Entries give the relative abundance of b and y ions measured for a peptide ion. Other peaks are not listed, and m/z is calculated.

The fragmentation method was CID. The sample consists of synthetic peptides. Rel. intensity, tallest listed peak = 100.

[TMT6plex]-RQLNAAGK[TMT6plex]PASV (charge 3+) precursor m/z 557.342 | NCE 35
<peaks>
(1156.6887,2%) (y10)
(940.5526,3%) (b7)
(929.5618,5%) (y8)
(883.5311,4%) (b6)
(858.5247,9%) (y7)
(812.4940,5%) (b5)
(787.4875,25%) (y6)
(776.9698,3%) (b11^2)
(741.4569,4%) (b4)
(733.4538,9%) (b10^2)
(730.4661,5%) (y5)
(697.9352,1%) (b9^2)
(649.4089,100%) (b8^2)
(642.8773,2%) (y11^2)
(627.4139,9%) (b3)
(522.3060,3%) (y9^2)
(514.3299,3%) (b2)
(470.7799,9%) (b7^2)
(465.2845,9%) (y8^2)
(442.2692,16%) (b6^2)
(429.7660,3%) (y7^2)
(406.7506,18%) (b5^2)
(386.2713,4%) (b1)
(373.2082,21%) (y4)
(371.2321,21%) (b4^2)
(314.2106,2%) (b3^2)
(276.1554,1%) (y3)
(257.6686,4%) (b2^2)
(205.1183,4%) (y2)
</peaks>

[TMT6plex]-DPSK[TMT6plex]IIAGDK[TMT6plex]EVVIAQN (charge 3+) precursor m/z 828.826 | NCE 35
<peaks>
(1372.7633,5%) (y11)
(1355.7935,10%) (b9)
(1301.7262,3%) (y10)
(1183.7451,3%) (b7)
(1176.7089,5%) (b16^2)
(1129.6779,18%) (y8)
(1112.7080,82%) (b6)
(1077.1611,87%) (b14^2)
(1070.6407,59%) (y16^2)
(1022.1143,15%) (y15^2)
(1020.6190,100%) (b13^2)
(999.6239,5%) (b5)
(971.0848,41%) (b12^2)
(921.5506,26%) (b11^2)
(857.0294,13%) (b10^2)
(799.9694,8%) (y13^2)
(743.4274,3%) (y12^2)
(678.4004,64%) (b9^2)
(620.8869,5%) (b8^2)
(592.3762,18%) (b7^2)
(556.8576,23%) (b6^2)
(544.3090,3%) (y5)
(500.3156,21%) (b5^2)
(445.2405,3%) (y4)
(443.7736,8%) (b4^2)
(345.1971,31%) (b1)
(332.1565,3%) (y3)
</peaks>

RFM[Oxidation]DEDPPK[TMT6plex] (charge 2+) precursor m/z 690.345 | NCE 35
<peaks>
(1223.5815,3%) (y8)
(814.4508,3%) (y5)
(810.3087,90%) (b6)
(612.2944,2%) (y8^2)
(570.3813,100%) (y3)
(566.2391,8%) (b4)
(502.7108,1%) (b8^2)
(473.3285,5%) (y2)
(376.2757,30%) (y1)
(304.1768,2%) (b2)
</peaks>

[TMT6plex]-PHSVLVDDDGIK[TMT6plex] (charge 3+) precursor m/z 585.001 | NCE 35
<peaks>
(1264.6371,1%) (b10)
(1103.6146,1%) (y8)
(990.5305,5%) (y7)
(977.5618,2%) (b7)
(891.4621,20%) (y6)
(862.5348,8%) (b6)
(776.4351,13%) (y5)
(763.4664,14%) (b5)
(689.3642,92%) (b11^2)
(661.4082,16%) (y4)
(650.3823,12%) (b4)
(645.3611,1%) (y10^2)
(632.8222,96%) (b10^2)
(604.3115,42%) (b9^2)
(552.3109,11%) (y8^2)
(551.3139,7%) (b3)
(546.7980,18%) (b8^2)
(546.3813,43%) (y3)
(495.7689,5%) (y7^2)
(489.3598,46%) (y2)
(464.2819,5%) (b2)
(446.2347,3%) (y6^2)
(431.7710,22%) (b6^2)
(382.2368,33%) (b5^2)
(376.2757,100%) (y1)
(325.6948,11%) (b4^2)
(276.1606,2%) (b3^2)
(232.6446,1%) (b2^2)
</peaks>